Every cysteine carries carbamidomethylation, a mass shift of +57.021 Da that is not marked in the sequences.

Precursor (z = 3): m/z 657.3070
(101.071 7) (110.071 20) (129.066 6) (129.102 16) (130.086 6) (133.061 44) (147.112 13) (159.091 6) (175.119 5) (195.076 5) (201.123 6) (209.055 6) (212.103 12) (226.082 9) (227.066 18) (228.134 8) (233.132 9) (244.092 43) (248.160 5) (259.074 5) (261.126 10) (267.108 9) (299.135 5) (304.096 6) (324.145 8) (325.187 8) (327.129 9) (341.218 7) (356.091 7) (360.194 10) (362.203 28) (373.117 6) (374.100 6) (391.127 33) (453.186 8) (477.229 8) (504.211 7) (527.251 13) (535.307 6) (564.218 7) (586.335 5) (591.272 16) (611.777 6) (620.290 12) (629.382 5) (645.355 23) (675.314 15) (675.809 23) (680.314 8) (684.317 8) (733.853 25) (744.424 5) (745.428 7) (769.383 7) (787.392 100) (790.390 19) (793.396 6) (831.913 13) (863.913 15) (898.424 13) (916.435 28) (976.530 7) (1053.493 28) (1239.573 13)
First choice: DQM(+15.99)LVQWHEPVNDGGTK (confidence 0.99)
Calculated monoisotopic mass: 1968.9000 Da | Intensity explained: 77% | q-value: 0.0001 | Stretches of unproven order: D1-Q2, P10-V11
What each peak is:
(101.071 7) [Q immonium] (110.071 20) [H immonium] (129.066 6) [?] (129.102 16) [y1-H2O] (130.086 6) [y1-NH3] (133.061 44) [?] (147.112 13) [y1] (159.091 6) [W immonium] (175.119 5) [?] (195.076 5) [?] (201.123 6) [?] (209.055 6) [?] (212.103 12) [?] (226.082 9) [b2-H2O] (227.066 18) [b2-NH3] (228.134 8) [int. VQ] (233.132 9) [int. M(+15.99)L-CO] (244.092 43) [b2] (248.160 5) [y2] (259.074 5) [?] (261.126 10) [int. M(+15.99)L] (267.108 9) [int. HE] (299.135 5) [?] (304.096 6) [?] (324.145 8) [int. WH] (325.187 8) [?] (327.129 9) [b3-CH4SO] (341.218 7) [int. LVQ] (356.091 7) [?] (360.194 10) [int. M(+15.99)LV] (362.203 28) [y4] (373.117 6) [b3-H2O] (374.100 6) [b3-NH3] (391.127 33) [b3] (453.186 8) [int. WHE] (477.229 8) [y5] (504.211 7) [b4] (527.251 13) [y10++] (535.307 6) [?] (564.218 7) [?] (586.335 5) [?] (591.272 16) [y6] (611.777 6) [y11-NH3++] (620.290 12) [y11++] (629.382 5) [?] (645.355 23) [?] (675.314 15) [y12-H2O++] (675.809 23) [y12-NH3++] (680.314 8) [?] (684.317 8) [y12++] (733.853 25) [y13++] (744.424 5) [?] (745.428 7) [?] (769.383 7) [y8-H2O] (787.392 100) [y8] (790.390 19) [y14++] (793.396 6) [?] (831.913 13) [y15-CH4SO++] (863.913 15) [y15++] (898.424 13) [y9-H2O] (916.435 28) [y9] (976.530 7) [?] (1053.493 28) [y10] (1239.573 13) [y11]

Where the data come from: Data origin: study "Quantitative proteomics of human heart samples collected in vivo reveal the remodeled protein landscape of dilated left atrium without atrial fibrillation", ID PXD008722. The material is from Homo sapiens. Sample details: material: right atrium biopsy; clinical group: mitral valve regurgitation; fraction: 12. enzyme=trypsin. Spectra were recorded on Q Exactive using HCD fragmentation.